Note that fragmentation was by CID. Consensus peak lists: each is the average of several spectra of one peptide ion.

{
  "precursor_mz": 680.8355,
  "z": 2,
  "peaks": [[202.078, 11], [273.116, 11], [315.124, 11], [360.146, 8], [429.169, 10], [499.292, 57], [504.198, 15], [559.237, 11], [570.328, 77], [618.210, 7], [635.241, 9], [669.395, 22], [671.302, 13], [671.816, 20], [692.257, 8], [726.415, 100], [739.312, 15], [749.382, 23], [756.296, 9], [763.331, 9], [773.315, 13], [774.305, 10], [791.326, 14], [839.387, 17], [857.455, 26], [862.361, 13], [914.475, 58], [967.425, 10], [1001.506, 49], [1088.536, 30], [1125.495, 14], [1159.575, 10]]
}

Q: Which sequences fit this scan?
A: SNASSGMGVAPNIR
Reliability: confident
Not ruled out: n/a

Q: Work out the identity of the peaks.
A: {"499.292": "y_4", "570.328": "y_5", "669.395": "y_6", "726.415": "y_7", "857.455": "y_8", "914.475": "y_9", "1001.506": "y_10", "1088.536": "y_11", "1159.575": "y_12", "202.078": "b_2", "273.116": "b_3", "360.146": "b_4", "504.198": "b_6", "635.241": "b_7", "692.257": "b_8", "791.326": "b_9", "862.361": "b_10", "429.169": "b_5-H2O", "618.210": "b_7-NH3", "773.315": "b_9-H2O", "774.305": "b_9-NH3", "763.331": "a_9", "671.816": "parent-H2O^2"}

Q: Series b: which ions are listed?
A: b2, b3, b4, b6, b7, b8, b9 and b10.

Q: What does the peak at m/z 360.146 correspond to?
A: That's b_4 at m/z 360.146, in other words the first 4 residues (SNAS), charge 1+.

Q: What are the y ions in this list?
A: y4, y5, y6, y7, y8, y9, y10, y11 and y12.

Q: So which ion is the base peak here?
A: The peak at m/z 726.415 is assigned to y_7, which represents the last 7 residues (GVAPNIR), charge 1+.